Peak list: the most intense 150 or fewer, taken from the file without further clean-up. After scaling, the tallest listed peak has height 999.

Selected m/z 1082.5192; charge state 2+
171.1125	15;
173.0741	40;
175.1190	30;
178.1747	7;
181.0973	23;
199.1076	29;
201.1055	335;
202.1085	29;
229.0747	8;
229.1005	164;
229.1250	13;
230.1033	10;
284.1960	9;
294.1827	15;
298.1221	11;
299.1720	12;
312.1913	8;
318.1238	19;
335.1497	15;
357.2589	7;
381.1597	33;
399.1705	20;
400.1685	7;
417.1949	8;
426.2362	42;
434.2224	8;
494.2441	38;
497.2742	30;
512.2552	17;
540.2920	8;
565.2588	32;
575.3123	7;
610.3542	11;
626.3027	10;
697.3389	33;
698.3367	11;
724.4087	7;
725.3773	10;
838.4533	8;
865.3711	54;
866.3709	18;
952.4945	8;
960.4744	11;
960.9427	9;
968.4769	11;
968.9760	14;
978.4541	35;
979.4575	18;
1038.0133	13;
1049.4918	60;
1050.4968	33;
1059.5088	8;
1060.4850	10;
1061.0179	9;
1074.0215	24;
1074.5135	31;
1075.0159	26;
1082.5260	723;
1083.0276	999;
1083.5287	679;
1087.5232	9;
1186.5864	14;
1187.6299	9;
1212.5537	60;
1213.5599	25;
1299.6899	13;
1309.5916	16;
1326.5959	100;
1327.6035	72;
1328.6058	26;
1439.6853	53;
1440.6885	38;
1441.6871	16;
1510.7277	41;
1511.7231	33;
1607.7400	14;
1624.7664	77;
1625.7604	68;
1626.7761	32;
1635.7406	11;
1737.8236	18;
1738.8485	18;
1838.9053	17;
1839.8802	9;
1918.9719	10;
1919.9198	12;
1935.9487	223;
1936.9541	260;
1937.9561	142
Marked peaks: no ion series assigned
Ranked matches: unassigned
Precursor neutral mass: 2163.024 Da

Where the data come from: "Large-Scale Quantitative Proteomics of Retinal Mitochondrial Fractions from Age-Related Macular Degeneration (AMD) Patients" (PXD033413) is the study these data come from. Organism: Homo sapiens. Conditions of this sample: material: retinal pigment epithelium, organelle-enriched fraction; clinical group: no AMD (Minnesota Grading System stage 1). Peptides were generated by digestion with trypsin. Instrument: Orbitrap Fusion Lumos.